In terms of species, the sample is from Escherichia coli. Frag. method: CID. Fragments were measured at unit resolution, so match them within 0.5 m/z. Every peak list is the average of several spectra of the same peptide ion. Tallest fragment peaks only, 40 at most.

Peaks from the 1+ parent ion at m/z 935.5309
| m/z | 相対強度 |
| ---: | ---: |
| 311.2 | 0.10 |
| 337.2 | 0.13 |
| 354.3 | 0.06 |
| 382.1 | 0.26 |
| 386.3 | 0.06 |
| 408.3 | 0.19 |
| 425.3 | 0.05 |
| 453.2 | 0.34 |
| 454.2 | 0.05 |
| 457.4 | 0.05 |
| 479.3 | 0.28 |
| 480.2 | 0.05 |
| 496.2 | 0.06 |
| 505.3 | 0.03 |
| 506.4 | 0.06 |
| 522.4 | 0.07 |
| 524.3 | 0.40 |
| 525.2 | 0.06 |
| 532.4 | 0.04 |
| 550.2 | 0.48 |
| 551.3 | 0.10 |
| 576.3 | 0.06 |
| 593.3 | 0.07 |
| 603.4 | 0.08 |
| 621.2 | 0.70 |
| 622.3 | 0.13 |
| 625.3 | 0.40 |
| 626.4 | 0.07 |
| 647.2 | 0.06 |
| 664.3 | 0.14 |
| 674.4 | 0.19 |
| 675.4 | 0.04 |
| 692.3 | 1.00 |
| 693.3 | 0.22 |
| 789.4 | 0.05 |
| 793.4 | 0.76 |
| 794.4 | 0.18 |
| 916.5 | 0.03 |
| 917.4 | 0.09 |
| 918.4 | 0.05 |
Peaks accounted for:
mz,ion
311.2,b4
408.3,b5
479.3,b6
480.2,b6 iso1
550.2,b7
551.3,b7 iso1
603.4,b8-18
621.2,b8
622.3,b8 iso1
625.3,y7
626.4,y7 iso1
664.3,a9
674.4,b9-18
675.4,b9-18 iso1
692.3,b9
693.3,b9 iso1
793.4,y9
794.4,y9 iso1
917.4,precursor-18
Candidate: AAPAPAAAAPK
Reliability: very strong, 99%
Modified residues: none
Molecular formula: C42H70N12O12
Calculated monoisotopic mass: 934.5236 Da
Intensity explained: 72%
Bond coverage: 7 of 10
Source protein: PTS system mannose-specific EIIAB component (manX, P69797)
Residues whose order the peaks leave open: P3-A4, P10-K11